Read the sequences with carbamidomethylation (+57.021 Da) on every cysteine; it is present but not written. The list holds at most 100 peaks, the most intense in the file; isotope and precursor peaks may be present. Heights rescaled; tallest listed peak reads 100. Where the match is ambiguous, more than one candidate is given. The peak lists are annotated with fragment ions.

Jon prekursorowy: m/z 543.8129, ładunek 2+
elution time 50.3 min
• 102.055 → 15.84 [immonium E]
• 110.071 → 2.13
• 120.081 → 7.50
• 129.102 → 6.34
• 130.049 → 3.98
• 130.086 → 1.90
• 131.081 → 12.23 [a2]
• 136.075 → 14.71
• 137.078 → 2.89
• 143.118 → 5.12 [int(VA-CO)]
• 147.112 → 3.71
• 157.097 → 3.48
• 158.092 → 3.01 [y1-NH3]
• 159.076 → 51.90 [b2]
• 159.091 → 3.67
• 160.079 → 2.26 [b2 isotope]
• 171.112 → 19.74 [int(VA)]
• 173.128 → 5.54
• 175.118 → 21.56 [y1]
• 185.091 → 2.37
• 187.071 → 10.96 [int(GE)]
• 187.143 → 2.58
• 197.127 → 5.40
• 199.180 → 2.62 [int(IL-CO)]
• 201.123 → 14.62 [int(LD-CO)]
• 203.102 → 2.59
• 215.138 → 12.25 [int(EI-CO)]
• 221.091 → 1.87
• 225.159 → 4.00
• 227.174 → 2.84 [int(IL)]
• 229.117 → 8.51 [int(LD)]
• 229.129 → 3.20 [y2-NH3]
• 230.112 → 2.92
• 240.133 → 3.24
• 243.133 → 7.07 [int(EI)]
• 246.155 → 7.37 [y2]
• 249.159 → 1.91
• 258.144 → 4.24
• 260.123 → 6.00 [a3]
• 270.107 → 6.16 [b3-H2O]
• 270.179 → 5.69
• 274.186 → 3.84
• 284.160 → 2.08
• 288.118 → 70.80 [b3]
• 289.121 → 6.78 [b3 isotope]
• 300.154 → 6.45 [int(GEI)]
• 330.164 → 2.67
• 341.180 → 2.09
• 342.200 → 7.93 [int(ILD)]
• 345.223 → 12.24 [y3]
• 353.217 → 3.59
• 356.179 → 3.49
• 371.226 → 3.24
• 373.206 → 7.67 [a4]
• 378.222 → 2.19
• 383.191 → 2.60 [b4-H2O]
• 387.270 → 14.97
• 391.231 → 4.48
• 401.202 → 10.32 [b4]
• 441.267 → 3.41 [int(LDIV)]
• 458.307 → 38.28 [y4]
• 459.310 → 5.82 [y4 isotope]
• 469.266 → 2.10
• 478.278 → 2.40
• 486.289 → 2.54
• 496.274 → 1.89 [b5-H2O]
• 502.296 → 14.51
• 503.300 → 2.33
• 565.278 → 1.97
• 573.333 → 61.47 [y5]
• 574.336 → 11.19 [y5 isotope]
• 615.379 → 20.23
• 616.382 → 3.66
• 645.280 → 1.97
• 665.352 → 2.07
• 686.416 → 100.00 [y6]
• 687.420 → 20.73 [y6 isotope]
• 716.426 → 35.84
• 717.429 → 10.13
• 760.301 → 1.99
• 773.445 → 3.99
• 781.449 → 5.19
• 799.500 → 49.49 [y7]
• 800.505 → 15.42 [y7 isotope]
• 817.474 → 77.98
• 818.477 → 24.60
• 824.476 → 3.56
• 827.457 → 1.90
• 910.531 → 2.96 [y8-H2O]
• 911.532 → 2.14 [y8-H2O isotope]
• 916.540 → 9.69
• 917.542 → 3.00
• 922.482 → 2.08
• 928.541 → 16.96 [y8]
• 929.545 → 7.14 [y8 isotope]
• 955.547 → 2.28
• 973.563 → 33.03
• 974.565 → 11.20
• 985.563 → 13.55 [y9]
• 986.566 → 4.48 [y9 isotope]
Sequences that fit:
#1 TGEILDIVAR - 99%
Molecular formula: C47H83N13O16 | Calculated monoisotopic mass: 1085.6081 Da | Share of listed intensity explained: 63% | Bond coverage: 9 of 9 | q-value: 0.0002 | Neutral mass: 1085.611 Da | Order not fixed by the main ion series: none

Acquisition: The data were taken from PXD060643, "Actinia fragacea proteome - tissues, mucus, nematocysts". Sample origin: Actinia fragacea. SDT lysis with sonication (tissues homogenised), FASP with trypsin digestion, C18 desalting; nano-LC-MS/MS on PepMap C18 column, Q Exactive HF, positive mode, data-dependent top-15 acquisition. The sample: extract: SDT buffer protein extract, trypsin digest. The protease used was trypsin. Measurements were performed with Q Exactive HF as the instrument.